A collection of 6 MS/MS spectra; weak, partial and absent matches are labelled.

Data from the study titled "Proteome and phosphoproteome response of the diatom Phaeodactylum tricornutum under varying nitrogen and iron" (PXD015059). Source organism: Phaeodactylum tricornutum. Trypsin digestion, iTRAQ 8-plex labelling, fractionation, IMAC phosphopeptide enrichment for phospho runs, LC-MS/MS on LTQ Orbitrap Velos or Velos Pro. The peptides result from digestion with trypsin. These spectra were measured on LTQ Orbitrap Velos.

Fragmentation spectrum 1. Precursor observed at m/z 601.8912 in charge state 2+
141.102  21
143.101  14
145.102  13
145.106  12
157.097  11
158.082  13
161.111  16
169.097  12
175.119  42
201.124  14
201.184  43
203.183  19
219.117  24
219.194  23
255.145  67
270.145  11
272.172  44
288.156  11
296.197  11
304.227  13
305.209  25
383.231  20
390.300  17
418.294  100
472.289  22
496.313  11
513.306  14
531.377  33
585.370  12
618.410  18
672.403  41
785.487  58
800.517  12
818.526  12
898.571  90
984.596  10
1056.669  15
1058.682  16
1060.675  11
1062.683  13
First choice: (+304.21)-ISILSPLR
Chance of being right: 70%
Other possibilities: (+304.21)-IISLSPLR - 10%
The peaks leave doubt about the order of one residue pair.
Assigned peaks (first sequence): y(1) (175.119), whole tag (305.209), a(1) (390.300), b(1) (418.294), y(4) (472.289), y(5) (585.370), b(3) (618.410), y(7) (785.487), b(5)-H2O (800.517), b(5) (818.526)

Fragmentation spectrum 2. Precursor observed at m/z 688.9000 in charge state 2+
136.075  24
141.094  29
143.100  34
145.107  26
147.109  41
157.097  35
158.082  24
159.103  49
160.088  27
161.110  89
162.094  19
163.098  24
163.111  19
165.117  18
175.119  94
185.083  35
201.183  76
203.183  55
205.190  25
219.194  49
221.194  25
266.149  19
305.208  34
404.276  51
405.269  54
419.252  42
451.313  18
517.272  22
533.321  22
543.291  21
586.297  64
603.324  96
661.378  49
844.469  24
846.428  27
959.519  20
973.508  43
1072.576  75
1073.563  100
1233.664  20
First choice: (+304.21)-VEQIPPAYR
Chance of being right: 70%
Assigned peaks: Imm-Y (136.075), y(1) (175.119), int. PPA (266.149), b(1) (404.276), b(2) (533.321), y(5)-NH3 (586.297), y(5) (603.324), b(3) (661.378), y(7) (844.469), y(8) (973.508)

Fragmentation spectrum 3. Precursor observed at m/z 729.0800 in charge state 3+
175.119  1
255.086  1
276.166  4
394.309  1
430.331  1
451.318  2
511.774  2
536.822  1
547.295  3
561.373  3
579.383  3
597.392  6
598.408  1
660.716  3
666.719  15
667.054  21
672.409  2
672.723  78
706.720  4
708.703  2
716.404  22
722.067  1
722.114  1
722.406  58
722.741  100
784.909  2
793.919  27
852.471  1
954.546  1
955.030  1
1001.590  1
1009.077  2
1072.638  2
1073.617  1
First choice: no confident match

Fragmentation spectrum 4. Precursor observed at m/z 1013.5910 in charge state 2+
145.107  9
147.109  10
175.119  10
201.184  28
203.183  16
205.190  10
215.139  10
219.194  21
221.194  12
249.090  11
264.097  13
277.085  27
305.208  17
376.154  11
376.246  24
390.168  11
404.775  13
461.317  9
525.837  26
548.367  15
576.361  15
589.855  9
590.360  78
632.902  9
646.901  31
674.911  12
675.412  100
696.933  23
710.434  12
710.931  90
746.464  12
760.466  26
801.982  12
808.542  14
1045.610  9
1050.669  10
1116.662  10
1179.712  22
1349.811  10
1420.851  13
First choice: (+304.21)-AK(+304.21)LEEIGAVM(+15.99)EIV
Chance of being right: 95%
Formula: C76[13C]14H156N20[15N]2O27S
Assigned peaks: int. M(+15.99)E-CO (249.090), int. M(+15.99)E (277.085), whole tag (305.208), int. VM(+15.99)E (376.154), b(1) (376.246), int. M(+15.99)EI (390.168), b(6)++ (646.901), b(7)++ (675.412), b(8)++ (710.931), b(9)++ (760.466), b(2) (808.542), b(4) (1050.669), b(5) (1179.712), b(7) (1349.811), b(8) (1420.851)

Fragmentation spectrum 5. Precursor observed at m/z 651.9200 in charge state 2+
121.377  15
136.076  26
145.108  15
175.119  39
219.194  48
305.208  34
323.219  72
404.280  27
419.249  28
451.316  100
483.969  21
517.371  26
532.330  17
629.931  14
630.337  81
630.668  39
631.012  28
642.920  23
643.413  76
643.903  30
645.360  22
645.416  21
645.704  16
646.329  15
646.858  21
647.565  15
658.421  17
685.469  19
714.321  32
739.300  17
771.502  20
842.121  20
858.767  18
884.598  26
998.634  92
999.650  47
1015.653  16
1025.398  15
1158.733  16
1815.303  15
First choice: (+304.21)-NLIVTGLLR
Chance of being right: 75%
Assigned peaks: y(1) (175.119), whole tag (305.208), b(1) (419.249), b(2) (532.330), prec-H2O++ (642.920), prec-NH3++ (643.413), b(3) (645.416), y(6) (658.421), y(7) (771.502), y(8) (884.598), b(7)-NH3 (998.634), b(7) (1015.653)

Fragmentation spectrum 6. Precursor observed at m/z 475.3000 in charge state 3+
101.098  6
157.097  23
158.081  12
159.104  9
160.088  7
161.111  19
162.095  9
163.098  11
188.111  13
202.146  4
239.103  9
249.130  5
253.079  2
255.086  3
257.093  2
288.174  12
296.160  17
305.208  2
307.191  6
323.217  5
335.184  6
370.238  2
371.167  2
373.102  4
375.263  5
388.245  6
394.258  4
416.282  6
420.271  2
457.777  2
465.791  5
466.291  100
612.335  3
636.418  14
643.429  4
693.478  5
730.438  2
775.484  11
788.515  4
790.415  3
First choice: unidentified